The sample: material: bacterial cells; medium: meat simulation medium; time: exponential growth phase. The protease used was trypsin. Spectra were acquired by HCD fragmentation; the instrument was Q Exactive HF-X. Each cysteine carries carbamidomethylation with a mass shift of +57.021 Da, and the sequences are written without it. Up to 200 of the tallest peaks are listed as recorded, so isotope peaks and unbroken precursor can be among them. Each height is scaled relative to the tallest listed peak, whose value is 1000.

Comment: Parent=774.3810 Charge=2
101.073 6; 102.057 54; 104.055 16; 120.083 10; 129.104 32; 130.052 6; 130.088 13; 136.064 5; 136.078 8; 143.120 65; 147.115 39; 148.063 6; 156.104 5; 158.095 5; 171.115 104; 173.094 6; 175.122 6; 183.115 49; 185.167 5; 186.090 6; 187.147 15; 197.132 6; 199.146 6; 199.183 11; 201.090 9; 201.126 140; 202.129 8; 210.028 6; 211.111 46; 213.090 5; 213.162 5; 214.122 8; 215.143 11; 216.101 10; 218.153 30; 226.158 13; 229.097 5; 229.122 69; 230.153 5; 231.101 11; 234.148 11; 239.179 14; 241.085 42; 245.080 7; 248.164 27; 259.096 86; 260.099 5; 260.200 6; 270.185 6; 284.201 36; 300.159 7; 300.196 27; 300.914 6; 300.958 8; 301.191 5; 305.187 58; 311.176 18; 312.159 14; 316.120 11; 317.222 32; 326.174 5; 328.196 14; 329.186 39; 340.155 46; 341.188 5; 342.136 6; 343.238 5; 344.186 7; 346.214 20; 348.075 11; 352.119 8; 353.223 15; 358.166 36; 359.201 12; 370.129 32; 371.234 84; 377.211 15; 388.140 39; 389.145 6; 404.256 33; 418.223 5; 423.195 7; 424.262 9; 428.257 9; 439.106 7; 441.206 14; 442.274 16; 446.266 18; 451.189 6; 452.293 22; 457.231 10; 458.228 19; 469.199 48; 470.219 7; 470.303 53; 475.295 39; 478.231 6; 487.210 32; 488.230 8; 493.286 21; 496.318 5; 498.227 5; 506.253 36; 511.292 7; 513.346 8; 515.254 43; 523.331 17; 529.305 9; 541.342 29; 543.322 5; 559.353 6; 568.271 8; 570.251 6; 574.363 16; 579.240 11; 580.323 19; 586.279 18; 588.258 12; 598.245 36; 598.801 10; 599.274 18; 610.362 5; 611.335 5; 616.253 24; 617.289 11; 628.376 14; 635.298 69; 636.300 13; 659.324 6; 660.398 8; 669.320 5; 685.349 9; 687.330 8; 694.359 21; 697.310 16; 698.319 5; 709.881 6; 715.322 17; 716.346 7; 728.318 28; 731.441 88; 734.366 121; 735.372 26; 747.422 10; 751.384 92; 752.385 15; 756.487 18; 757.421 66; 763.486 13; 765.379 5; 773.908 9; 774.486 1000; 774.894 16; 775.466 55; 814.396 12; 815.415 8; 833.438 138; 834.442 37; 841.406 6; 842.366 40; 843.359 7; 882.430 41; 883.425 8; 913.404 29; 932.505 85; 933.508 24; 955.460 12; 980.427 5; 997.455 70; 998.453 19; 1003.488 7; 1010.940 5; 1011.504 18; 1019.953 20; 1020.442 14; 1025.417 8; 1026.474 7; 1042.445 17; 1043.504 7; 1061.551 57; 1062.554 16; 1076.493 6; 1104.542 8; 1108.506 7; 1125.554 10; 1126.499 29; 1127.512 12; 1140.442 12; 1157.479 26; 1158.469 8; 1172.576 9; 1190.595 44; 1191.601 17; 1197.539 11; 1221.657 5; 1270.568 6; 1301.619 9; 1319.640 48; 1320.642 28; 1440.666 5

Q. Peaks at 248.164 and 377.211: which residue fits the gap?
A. The two peaks differ by 129.047; this matches glutamate (E), residue mass 129.043.

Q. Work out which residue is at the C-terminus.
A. Lysine [K].

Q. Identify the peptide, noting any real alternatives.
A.
* EVEEEVVVEEETK 0.99

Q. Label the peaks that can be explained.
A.
147.115  y1
248.164  y2
377.211  y3
506.253  y4
635.298  y5
734.366  y6
833.438  y7
932.505  y8
1061.551  y9
1190.595  y10
1319.640  y11
229.122  b2
358.166  b3
487.210  b4
616.253  b5
715.322  b6
814.396  b7
129.104  y1-18
130.088  y1-17
230.153  y2-18
359.201  y3-18
617.289  y5-18
1172.576  y10-18
1301.619  y11-18
211.111  b2-18
340.155  b3-18
469.199  b4-18
598.245  b5-18
697.310  b6-18
102.057  a1
201.126  a2
588.258  a5
687.330  a6
765.379  parent-18^2+
370.129  internal EEE-18
388.140  internal EEE
202.129  a2 iso1
389.145  internal EEE iso1
636.300  y5 iso1
698.319  b6-18 iso1
735.372  y6 iso1
834.442  y7 iso1
933.508  y8 iso1
1062.554  y9 iso1
1191.601  y10 iso1
1320.642  y11 iso1

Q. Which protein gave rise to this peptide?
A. Large-conductance mechanosensitive channel (mscL, A0A1D2LUI0, Brochothrix thermosphacta), residues 98 to 110.

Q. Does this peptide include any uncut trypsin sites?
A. No missed cleavages.

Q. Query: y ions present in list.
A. y1, y2, y3, y4, y5, y6, y7, y8, y9, y10 and y11.

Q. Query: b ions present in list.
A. b2, b3, b4, b5, b6 and b7.